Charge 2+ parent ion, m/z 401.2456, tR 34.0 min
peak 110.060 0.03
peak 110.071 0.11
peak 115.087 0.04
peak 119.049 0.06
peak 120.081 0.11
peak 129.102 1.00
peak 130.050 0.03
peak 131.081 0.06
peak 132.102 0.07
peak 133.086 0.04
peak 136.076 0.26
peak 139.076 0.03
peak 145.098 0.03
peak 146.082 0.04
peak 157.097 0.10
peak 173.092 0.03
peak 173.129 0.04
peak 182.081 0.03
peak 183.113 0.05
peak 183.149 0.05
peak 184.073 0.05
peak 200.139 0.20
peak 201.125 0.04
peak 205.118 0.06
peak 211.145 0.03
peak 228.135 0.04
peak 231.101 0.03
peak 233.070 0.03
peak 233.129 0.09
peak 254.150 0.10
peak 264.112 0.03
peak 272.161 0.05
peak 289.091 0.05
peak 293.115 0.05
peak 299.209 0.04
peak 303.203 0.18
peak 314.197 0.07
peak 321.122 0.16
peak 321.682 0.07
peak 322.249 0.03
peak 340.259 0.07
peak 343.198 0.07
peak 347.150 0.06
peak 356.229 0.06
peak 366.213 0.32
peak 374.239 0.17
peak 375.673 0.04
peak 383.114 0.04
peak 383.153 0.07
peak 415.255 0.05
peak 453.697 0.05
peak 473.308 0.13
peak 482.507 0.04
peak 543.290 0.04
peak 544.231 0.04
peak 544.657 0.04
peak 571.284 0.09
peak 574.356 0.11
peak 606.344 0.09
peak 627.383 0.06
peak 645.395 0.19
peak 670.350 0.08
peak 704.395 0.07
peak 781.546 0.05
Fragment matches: 129.102 is a2; 157.097 is b2; 200.139 is a3; 228.135 is b3; 254.150 is int. VAT-H2O; 272.161 is int. VAT; 299.209 is int. VAK; 303.203 is y3; 314.197 is b7^2; 343.198 is int. ATVA; 356.229 is y4-H2O; 374.239 is y4; 473.308 is y5; 574.356 is y6; 627.383 is b7; 645.395 is y7
Call: GVATVAKGV
Conf.: very strong
Calculated mass: 800.4756 Da; Precursor error: +1.3 ppm; Bonds covered: 6 of 8; Protein match: Paxillin (PXN, P49023); Protein's organism: Homo sapiens; Precursor neutral mass: 800.477 Da

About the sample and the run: The sample analysed here came from Homo sapiens. The sample: material: primary tumor tissue (colon); clinical group: colorectal adenocarcinoma; extract: HLA class I peptides (W6/32 immunoprecipitation). Enzyme field: none; sample not digested. Mass spectrometer used: Orbitrap Ascend.